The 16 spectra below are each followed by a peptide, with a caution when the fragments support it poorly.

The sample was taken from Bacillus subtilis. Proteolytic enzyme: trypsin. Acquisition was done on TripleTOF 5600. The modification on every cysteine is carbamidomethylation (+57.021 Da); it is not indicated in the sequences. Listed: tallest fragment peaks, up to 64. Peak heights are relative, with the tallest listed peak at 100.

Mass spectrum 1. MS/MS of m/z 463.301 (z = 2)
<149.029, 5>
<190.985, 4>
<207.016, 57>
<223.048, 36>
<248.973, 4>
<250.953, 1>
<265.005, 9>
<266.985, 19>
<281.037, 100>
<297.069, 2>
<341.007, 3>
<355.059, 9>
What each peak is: no ion series assigned
ID: GILEPLRK (low, 60%)

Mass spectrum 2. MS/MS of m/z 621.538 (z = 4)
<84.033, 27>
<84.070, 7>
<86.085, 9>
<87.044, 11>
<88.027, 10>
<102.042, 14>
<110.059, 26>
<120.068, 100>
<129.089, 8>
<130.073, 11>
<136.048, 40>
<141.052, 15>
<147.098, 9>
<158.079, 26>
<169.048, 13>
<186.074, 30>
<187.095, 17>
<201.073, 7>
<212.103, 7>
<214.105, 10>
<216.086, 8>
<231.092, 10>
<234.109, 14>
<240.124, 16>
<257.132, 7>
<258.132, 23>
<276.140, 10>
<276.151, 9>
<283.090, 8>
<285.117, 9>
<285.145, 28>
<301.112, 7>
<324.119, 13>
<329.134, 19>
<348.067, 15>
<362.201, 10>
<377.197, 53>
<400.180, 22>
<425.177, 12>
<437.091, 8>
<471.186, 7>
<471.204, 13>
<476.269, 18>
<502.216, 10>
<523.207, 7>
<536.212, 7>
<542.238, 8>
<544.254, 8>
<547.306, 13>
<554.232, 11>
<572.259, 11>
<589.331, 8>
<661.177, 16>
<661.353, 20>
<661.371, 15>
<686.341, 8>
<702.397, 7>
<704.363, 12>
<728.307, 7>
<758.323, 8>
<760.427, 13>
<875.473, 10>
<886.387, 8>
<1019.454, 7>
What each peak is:
* 276.15 = y2
* 377.20 = y3
* 476.27 = y4
* 547.31 = y5
* 661.35 = y6
* 760.43 = y7
ID: NANFTGEHFADQEFDVNAVTEK (high, 90%)
Calculated monoisotopic mass: 2482.1037 Da

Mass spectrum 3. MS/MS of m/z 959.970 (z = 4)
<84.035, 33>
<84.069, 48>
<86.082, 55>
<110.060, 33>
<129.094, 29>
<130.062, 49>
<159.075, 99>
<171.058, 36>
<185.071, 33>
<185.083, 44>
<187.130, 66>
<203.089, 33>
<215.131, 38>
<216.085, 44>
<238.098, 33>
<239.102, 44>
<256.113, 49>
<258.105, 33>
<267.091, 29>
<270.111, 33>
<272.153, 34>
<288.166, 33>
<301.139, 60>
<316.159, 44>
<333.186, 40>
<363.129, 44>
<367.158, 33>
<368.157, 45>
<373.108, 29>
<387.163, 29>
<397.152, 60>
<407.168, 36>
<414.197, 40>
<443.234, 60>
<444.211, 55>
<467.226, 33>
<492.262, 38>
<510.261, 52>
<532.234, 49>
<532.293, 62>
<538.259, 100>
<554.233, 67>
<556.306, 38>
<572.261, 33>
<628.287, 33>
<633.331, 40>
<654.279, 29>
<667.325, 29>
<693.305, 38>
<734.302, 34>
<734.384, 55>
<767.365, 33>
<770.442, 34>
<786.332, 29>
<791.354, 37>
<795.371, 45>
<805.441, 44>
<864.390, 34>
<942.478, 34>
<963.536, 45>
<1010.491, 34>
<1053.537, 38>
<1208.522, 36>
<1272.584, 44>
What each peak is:
* 333.19 = y2
* 532.29 = y4
* 633.33 = y5
* 734.38 = y6
* 538.26 = b5
* 795.37 = b8
* 864.39 = b9-H2O
* 1208.52 = b12-CH4SO
* 786.33 = b14-H2O++
* 767.37 = a8
ID: IGETHEGASQM[Oxidation]DWMEQEQERGITITSAATTAQWK (very low, 30%) or IGETHEGASQMDWM[Oxidation]EQEQERGITITSAATTAQWK (very low, 30%)
Same sequence; the site is what is uncertain.

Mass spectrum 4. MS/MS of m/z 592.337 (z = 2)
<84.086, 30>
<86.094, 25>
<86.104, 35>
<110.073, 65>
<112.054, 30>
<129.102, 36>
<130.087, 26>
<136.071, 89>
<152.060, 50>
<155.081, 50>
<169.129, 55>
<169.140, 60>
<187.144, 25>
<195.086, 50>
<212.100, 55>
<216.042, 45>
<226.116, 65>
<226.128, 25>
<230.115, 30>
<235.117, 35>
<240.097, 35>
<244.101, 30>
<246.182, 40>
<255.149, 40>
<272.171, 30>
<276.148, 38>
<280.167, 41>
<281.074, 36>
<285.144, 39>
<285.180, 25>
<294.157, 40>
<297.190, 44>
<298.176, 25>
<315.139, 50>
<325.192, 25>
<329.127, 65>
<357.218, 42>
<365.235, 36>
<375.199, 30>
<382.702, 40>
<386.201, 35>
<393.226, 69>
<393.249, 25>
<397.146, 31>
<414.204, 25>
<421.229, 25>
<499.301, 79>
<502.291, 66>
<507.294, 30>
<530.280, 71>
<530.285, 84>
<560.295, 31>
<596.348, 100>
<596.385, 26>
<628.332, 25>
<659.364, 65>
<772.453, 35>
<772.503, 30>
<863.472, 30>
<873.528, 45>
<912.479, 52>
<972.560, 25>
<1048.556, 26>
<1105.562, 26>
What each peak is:
* 246.18 = y2
* 560.30 = y5
* 659.36 = y6
* 772.45 = y7
* 972.56 = y9
* 212.10 = b3
* 129.10 = y1-H2O
* 130.09 = y1-NH3
* 86.09 = immonium L/I
ID: GGPVTLVGQEVK (high, 90%)
Calculated monoisotopic mass: 1182.6608 Da

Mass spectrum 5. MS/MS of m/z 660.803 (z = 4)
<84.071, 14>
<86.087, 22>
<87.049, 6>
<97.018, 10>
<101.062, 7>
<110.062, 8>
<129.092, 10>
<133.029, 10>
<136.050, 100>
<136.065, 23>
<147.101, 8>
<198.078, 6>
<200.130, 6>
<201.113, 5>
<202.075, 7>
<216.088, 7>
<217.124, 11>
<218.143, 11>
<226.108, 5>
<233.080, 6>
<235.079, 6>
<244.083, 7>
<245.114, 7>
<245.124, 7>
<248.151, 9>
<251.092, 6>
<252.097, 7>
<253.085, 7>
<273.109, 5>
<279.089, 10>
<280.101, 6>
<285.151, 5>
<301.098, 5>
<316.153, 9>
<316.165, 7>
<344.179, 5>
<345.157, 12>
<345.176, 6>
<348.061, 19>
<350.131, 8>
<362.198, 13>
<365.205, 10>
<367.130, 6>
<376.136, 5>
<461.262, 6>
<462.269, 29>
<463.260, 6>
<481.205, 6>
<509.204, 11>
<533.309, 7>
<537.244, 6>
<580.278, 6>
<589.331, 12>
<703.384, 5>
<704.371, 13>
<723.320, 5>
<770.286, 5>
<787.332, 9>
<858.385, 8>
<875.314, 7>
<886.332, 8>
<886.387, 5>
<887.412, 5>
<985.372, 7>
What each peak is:
* 462.27 = y4
* 533.31 = y5
* 350.13 = b3
* 770.29 = b7-NH3
ID: YDAANHDVISNASCTTNCLAPFAK (low, 60%)

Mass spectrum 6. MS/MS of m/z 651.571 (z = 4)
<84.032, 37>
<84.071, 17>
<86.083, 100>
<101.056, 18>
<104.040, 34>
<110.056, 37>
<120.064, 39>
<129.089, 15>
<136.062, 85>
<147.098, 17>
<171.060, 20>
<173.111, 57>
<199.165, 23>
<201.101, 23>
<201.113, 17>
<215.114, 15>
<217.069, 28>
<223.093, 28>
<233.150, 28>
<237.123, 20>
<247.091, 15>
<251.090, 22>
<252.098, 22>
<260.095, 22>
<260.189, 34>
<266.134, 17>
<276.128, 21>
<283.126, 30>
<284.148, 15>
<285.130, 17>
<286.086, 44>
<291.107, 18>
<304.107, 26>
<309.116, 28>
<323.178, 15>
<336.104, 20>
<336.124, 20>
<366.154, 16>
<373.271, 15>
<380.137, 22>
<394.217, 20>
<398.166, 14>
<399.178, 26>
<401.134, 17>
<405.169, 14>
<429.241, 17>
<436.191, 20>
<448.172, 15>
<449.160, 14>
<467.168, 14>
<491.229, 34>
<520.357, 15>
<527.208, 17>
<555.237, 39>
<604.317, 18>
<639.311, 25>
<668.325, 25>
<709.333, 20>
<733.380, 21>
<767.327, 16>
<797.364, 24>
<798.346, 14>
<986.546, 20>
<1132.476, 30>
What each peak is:
* 520.36 = y4
* 555.24 = b5
* 668.33 = b6
* 797.36 = b7
* 399.18 = b7++
* 1132.48 = b10
* 366.15 = b3-H2O
ID: M[Oxidation]VHNGIEYGDMQLISESYFILK (low, 60%)

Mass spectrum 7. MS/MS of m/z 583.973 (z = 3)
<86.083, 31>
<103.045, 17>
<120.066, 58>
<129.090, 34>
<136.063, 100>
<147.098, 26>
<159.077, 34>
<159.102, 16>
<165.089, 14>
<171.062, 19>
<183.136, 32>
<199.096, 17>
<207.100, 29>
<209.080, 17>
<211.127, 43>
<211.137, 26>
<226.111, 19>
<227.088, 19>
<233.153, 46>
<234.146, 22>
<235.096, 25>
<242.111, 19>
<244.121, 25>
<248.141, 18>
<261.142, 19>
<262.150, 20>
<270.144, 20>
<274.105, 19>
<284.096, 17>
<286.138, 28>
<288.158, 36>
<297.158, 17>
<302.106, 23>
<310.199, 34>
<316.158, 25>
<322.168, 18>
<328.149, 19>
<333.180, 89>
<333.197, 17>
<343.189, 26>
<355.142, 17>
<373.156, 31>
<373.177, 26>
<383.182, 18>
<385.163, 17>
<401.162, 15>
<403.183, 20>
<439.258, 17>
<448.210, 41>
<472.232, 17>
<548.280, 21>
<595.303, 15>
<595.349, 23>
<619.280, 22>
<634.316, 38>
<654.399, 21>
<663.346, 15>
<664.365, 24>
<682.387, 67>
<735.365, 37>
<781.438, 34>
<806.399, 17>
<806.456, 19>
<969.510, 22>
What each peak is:
* 333.20 = y2
* 448.21 = y3
* 634.32 = y5
* 735.37 = y6
* 806.40 = y7
* 373.18 = b3
* 682.39 = b6
* 781.44 = b7
* 664.37 = b6-H2O
* 333.18 = b6-NH3++
* 403.18 = internal TSVD
ID: DKEPLVVYATSVDWK (very high, 99%)
Calculated monoisotopic mass: 1748.8985 Da

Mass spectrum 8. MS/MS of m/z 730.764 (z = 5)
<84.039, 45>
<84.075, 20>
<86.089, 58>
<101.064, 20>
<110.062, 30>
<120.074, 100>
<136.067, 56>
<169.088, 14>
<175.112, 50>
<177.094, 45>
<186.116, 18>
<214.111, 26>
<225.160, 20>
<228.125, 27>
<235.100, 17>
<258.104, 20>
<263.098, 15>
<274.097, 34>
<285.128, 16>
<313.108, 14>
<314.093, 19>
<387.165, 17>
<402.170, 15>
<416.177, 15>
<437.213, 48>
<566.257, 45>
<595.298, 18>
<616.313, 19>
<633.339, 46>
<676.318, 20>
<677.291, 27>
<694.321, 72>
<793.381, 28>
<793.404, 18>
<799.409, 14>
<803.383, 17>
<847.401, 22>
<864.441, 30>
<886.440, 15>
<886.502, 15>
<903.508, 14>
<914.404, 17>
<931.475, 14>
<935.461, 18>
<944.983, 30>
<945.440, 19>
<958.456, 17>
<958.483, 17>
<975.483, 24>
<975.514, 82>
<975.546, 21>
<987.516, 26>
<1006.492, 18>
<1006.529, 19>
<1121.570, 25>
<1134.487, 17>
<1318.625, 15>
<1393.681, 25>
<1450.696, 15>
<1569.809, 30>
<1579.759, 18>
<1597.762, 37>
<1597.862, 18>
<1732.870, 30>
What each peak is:
* 437.21 = y3
* 566.26 = y4
* 694.32 = y5
* 793.38 = y6
* 935.46 = y8
* 1006.49 = y9
* 633.34 = b5
* 975.48 = b8
* 1393.68 = b11
* 1450.70 = b12
* 1597.76 = b13
* 676.32 = y5-H2O
* 677.29 = y5-NH3
* 847.40 = y7-NH3
* 1318.63 = y12-H2O
* 616.31 = b5-NH3
* 958.46 = b8-NH3
* 1579.76 = b13-H2O
ID: RLAYEINDFRDGFYQIVNVQSDAAAVQEFDR (high, 90%)
Calculated monoisotopic mass: 3648.7597 Da

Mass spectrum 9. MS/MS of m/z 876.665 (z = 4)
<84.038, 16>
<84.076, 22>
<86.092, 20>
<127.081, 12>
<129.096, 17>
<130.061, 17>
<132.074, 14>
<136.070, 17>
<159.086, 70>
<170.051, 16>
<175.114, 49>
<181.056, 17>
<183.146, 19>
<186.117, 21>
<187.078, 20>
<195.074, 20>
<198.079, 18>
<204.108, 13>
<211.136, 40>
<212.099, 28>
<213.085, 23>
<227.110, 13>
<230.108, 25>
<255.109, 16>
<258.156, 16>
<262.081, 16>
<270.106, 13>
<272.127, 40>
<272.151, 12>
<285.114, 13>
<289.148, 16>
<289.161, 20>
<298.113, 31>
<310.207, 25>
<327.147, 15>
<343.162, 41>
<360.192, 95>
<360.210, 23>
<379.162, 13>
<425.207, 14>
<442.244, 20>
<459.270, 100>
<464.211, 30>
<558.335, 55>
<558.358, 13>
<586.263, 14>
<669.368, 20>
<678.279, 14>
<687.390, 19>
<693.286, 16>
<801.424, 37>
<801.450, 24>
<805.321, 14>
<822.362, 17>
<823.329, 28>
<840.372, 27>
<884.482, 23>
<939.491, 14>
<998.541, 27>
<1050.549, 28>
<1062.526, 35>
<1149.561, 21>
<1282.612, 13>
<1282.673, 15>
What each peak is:
* 289.16 = y2
* 459.27 = y4
* 558.34 = y5
* 687.39 = y6
* 801.42 = y7
* 464.21 = b4
* 693.29 = b6
* 1149.56 = b10
* 442.24 = y4-NH3
* 669.37 = y6-H2O
* 840.37 = y15-NH3++
* 823.33 = b7-NH3
* 343.16 = internal NEV
ID: GKYDDNFPLVVWQTGSGTQSNM[Oxidation]NM[Oxidation]NEVVANR (high, 90%)
Calculated monoisotopic mass: 3502.5882 Da

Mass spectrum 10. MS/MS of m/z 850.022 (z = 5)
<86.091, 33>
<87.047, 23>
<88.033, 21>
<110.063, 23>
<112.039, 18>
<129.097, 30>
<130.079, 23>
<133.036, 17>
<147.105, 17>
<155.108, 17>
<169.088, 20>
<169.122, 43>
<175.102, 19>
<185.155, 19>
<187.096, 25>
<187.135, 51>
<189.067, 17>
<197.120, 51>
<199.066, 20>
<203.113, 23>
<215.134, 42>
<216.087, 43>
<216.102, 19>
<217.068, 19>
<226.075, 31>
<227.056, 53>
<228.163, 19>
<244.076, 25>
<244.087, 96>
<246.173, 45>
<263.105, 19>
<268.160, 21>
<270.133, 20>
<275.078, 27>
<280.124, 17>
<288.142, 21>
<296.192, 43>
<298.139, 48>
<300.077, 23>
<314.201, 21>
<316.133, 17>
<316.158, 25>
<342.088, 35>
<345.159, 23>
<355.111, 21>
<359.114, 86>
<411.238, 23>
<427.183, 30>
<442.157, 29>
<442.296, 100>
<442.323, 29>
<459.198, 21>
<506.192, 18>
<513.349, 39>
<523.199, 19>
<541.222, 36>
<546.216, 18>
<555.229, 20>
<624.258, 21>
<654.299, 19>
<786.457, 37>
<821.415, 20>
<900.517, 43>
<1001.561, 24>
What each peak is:
* 442.30 = y4
* 513.35 = y5
* 786.46 = y7
* 1001.56 = y9
* 359.11 = b3
* 342.09 = b3-NH3
* 541.22 = b5-H2O
* 654.30 = b6-H2O
* 216.10 = a2
* 345.16 = internal CLA
* 506.19 = internal DQFD
ID: NEDVTIVMGVNEDQFDAERHVIISNASCTTNCLAPVVK (low, 60%)

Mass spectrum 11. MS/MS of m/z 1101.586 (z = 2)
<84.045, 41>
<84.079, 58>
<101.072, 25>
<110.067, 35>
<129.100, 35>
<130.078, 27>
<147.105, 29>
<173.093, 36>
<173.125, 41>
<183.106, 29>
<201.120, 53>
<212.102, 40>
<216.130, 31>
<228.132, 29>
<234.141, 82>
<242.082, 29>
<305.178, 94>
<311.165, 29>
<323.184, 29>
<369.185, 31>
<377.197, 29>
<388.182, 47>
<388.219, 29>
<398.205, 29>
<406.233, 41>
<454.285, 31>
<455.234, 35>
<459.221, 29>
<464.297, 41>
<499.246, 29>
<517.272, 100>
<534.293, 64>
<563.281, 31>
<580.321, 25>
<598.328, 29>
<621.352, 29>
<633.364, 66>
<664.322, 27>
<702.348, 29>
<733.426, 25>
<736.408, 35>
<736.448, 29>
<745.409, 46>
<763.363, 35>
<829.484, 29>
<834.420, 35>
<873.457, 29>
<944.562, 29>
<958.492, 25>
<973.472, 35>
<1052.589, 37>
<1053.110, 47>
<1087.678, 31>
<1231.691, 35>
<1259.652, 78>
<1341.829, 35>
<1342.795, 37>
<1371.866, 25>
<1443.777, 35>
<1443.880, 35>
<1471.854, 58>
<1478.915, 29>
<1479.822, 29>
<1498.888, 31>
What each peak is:
* 234.14 = y2
* 305.18 = y3
* 406.23 = y4
* 534.29 = y5
* 633.36 = y6
* 201.12 = b2
* 216.13 = y2-H2O
* 388.22 = y4-H2O
* 517.27 = y5-NH3
* 763.36 = b8-H2O
* 834.42 = b9-H2O
* 1259.65 = b13-H3PO4
* 736.41 = b15-H3PO4++
* 173.13 = a2
* 1052.59 = prec-H3PO4++
* 388.18 = internal QTAS
* 84.05 = immonium Q-NH3
* 101.07 = immonium Q
ID: VTADSGIHARPAT[Phospho]VLVQTASK (low, 40%) or VTADS[Phospho]GIHARPATVLVQTASK (low, 40%) or VT[Phospho]ADSGIHARPATVLVQTASK (very low, 10%)
Same sequence; the site is what is uncertain.

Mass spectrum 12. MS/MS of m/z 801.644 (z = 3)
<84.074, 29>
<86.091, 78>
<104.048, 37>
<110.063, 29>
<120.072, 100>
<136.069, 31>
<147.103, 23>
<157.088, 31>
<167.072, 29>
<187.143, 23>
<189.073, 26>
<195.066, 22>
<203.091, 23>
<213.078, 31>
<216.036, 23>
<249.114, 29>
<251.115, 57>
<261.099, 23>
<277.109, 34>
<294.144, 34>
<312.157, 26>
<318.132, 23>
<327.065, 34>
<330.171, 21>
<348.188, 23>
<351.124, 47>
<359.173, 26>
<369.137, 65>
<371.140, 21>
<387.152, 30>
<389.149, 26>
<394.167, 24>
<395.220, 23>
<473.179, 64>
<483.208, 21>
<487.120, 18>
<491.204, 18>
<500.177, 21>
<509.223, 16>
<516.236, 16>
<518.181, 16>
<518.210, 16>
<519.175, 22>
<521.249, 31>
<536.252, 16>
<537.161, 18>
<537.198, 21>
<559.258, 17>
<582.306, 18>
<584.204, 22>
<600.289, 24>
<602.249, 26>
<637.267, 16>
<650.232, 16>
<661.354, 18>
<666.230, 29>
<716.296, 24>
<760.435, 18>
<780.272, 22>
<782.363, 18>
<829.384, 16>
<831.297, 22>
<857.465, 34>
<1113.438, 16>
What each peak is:
* 294.14 = y2
* 666.23 = y4
* 780.27 = y5
* 318.13 = b3
* 473.18 = y3-CH4SO
* 831.30 = y6-CH4SO
* 387.15 = b4-H2O
ID: ETSSMFVTMFESMDNEY[Phospho]M[Oxidation]K (low, 45%) or ETSSMFVTMFESM[Oxidation]DNEY[Phospho]MK (very low, 5%)
Same sequence; the site is what is uncertain.

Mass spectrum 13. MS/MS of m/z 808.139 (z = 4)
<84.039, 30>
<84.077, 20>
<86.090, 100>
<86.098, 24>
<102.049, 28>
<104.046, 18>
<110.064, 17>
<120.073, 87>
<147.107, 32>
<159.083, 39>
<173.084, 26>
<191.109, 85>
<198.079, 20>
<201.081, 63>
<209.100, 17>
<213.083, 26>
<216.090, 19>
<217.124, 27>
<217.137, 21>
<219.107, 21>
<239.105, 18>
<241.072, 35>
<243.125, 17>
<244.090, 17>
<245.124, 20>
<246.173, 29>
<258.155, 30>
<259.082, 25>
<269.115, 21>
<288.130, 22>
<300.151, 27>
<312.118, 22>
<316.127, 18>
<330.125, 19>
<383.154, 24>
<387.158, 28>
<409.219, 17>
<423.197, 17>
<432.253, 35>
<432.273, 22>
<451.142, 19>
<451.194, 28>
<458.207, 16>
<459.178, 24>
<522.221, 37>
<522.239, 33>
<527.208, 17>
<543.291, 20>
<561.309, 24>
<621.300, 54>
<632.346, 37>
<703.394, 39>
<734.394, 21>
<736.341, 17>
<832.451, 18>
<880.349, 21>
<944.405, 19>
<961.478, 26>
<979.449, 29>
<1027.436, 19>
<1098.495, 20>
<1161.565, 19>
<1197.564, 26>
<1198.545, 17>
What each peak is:
* 432.25 = y3
* 561.31 = y4
* 632.35 = y5
* 703.39 = y6
* 961.48 = y8
* 1161.57 = y10
* 1027.44 = b9
* 543.29 = y4-H2O
* 316.13 = b3-NH3
* 86.10 = immonium L/I
ID: AFNEDPDTHAVIMIGEIGGTAEEEAAEWVK (low, 60%)

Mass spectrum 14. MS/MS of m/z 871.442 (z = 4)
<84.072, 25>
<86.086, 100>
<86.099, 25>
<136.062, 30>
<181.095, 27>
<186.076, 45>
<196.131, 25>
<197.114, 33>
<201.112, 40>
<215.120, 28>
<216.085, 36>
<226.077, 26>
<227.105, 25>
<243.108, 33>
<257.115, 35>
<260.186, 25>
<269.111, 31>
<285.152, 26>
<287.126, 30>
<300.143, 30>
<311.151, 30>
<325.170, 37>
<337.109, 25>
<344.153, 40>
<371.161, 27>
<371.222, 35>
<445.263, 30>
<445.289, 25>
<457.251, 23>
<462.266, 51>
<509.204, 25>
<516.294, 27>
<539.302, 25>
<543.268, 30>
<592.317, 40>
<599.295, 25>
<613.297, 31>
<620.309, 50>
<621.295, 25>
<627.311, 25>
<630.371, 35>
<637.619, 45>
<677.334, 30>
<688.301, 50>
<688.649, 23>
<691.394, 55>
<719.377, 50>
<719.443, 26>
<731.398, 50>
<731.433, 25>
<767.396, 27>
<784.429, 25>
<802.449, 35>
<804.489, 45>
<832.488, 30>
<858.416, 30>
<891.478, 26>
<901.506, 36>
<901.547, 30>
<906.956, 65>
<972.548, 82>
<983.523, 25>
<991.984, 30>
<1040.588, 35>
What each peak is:
* 731.40 = y7
* 802.45 = y8
* 901.51 = y9
* 972.55 = y10
* 620.31 = b6
* 719.38 = b7
* 858.42 = b16++
* 371.22 = y3-NH3
* 784.43 = y8-H2O
* 592.32 = y12-NH3++
* 243.11 = internal NAG
* 344.15 = internal TNAG
* 371.16 = internal NAGQ
ID: RAGYTAVISHRSGETEDS[Phospho]TIADIAVATNAGQIK (very low, 20%) or RAGYTAVISHRSGETEDST[Phospho]IADIAVATNAGQIK (very low, 15%) or RAGYTAVIS[Phospho]HRSGETEDSTIADIAVATNAGQIK (very low, 10%) or RAGYTAVISHRS[Phospho]GETEDSTIADIAVATNAGQIK (very low, 5%)
Same sequence; the site is what is uncertain.

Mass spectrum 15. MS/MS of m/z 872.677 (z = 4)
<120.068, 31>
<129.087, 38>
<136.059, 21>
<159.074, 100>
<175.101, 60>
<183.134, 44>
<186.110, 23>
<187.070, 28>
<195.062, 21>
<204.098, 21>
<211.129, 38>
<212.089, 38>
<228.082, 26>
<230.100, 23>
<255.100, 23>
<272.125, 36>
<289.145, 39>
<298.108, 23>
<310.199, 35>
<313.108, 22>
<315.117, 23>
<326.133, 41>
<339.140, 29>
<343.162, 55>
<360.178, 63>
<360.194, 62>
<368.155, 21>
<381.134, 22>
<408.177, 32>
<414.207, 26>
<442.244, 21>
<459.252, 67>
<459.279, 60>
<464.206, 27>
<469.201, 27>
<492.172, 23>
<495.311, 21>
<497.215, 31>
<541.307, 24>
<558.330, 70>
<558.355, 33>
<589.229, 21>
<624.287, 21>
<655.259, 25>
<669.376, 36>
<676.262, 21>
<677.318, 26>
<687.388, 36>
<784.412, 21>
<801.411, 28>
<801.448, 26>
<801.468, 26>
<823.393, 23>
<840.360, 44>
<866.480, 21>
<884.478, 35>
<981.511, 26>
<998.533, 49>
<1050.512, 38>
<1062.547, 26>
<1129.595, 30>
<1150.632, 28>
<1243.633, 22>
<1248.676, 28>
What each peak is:
* 360.19 = y3
* 558.33 = y5
* 801.41 = y7
* 464.21 = b4
* 469.20 = b8++
* 442.24 = y4-NH3
* 541.31 = y5-NH3
* 676.26 = b6-NH3
* 823.39 = b14-H2O++
ID: GKYDDNFPLVVWQTGSGTQSNMNM[Oxidation]NEVVANR (very low, 35%) or GKYDDNFPLVVWQTGSGTQSNM[Oxidation]NMNEVVANR (very low, 20%)
Same sequence; the site is what is uncertain.

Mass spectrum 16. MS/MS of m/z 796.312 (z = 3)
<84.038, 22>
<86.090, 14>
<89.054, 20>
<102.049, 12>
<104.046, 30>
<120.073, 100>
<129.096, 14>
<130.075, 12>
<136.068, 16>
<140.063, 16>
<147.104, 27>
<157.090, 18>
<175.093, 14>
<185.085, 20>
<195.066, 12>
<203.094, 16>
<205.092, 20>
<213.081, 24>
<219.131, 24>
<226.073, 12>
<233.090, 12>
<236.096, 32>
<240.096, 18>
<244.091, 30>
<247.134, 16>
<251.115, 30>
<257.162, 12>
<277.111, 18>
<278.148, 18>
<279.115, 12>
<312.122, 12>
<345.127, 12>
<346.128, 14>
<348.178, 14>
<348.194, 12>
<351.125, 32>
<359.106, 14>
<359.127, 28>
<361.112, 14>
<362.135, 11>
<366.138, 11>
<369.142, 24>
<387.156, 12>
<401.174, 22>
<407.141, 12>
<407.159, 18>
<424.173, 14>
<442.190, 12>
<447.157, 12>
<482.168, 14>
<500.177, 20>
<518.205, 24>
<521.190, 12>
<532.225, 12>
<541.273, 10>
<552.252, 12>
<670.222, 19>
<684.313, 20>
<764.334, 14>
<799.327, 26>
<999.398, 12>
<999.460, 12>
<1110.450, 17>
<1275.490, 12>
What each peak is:
* 278.15 = y2
* 684.31 = y5
* 799.33 = y6
* 552.25 = y4-H2O
* 999.40 = y8-H3PO4
* 1275.49 = y10-H3PO4
* 387.16 = b4-H2O
* 764.33 = b7-H2O
ID: ETSSMFVTMFES[Phospho]MDNEYMK (high, 85%)
Calculated monoisotopic mass: 2385.8915 Da